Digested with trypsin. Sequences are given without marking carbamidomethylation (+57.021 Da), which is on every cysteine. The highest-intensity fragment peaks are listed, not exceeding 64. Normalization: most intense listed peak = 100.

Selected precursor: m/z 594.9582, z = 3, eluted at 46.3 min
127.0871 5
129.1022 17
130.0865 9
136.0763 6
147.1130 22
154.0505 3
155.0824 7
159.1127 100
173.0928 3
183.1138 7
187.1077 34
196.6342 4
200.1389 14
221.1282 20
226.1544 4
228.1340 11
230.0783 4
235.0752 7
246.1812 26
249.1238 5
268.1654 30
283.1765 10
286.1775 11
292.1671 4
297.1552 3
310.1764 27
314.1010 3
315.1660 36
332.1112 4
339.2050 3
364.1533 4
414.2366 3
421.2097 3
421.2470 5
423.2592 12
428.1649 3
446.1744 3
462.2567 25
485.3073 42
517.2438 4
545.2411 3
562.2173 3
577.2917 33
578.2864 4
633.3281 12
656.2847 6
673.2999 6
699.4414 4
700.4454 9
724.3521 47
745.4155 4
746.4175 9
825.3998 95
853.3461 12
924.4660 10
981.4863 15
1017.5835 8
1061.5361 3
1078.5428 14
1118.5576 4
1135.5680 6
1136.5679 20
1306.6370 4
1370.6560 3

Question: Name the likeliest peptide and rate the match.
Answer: SVQVSM(+15.99)GPGVTFDSEVK, 0.99

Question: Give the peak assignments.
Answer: 127.0871: int(GP-CO); 129.1022: y1-H2O; 130.0865: y1-NH3; 147.1130: y1; 155.0824: int(GP); 159.1127: a2; 187.1077: b2; 200.1389: int(VQ-CO); 221.1282: int(TF-CO); 228.1340: int(VQ); 235.0752: int(SM(+15.99)); 246.1812: y2; 249.1238: int(TF); 297.1552: b3-H2O; 314.1010: int(DSE-H2O); 315.1660: b3; 332.1112: int(DSE); 364.1533: int(TFD); 414.2366: b4; 462.2567: y4; 724.3521: y6; 825.3998: y7; 924.4660: y8; 981.4863: y9; 1078.5428: y10; 1135.5680: y11

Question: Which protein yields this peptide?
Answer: NmrA-like domain-containing protein (SMACR_07756, A0A8S8ZQV8), residues 99 to 115.

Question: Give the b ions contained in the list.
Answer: b2, b3 and b4.

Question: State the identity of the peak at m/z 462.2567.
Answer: You are looking at y4 at m/z 462.2567, which corresponds to the last 4 residues (SEVK), charge 1+.